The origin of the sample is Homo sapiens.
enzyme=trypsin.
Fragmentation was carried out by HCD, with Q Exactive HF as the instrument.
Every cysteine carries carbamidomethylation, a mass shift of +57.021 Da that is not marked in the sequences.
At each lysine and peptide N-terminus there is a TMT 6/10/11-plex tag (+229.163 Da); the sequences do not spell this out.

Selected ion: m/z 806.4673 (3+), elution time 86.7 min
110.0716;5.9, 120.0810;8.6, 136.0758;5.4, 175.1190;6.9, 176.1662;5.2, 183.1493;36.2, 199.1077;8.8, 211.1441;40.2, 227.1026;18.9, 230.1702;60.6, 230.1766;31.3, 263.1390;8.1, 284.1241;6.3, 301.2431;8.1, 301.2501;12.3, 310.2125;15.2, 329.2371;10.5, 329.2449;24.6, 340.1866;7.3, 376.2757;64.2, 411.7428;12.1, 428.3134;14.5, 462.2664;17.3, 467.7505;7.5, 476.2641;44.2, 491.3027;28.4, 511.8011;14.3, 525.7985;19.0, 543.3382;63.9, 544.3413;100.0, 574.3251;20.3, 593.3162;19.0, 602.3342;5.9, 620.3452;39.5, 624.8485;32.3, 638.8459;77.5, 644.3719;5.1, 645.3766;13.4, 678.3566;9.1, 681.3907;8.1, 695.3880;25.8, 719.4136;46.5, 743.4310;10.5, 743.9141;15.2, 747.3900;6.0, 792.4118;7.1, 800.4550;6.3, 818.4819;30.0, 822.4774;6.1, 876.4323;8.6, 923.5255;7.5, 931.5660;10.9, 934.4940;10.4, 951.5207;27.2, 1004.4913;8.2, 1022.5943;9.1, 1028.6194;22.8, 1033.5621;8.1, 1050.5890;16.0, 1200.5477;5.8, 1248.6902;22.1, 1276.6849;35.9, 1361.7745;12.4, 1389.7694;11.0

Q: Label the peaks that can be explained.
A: 376.2757 y1 +K; 491.3027 y2 +D; 620.3452 y3 +E; 719.4136 y4 +V; 818.4819 y5 +V; 931.5660 y6 +L; 1028.6194 y7 +P; 822.4774 b5; 411.7428 b5++; 951.5207 b6 +E; 476.2641 b6++; 1050.5890 b7 +V; 525.7985 b7++; 574.3251 b8++ +P; 1276.6849 b9 +E; 638.8459 b9++; 1389.7694 b10 +L; 695.3880 b10++; 743.9141 b11++ +P; 800.4550 b12++ +L; 602.3342 y3-H2O; 934.4940 b6-NH3; 467.7505 b6-NH3++; 1033.5621 b7-NH3; 923.5255 a6; 1022.5943 a7; 1248.6902 a9; 1361.7745 a10; 183.1493 int(LP-CO); 199.1077 int(PE-CO); 211.1441 int(LP); 227.1026 int(PE); 310.2125 int(PLV); 340.1866 int(PEL); 110.0716 Imm-H; 230.1702 intact tag

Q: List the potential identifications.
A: GHRIEEVPELPLVVEDK - very strong

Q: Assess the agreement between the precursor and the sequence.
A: Theoretical m/z = 806.4650, thus error = +2.9 ppm.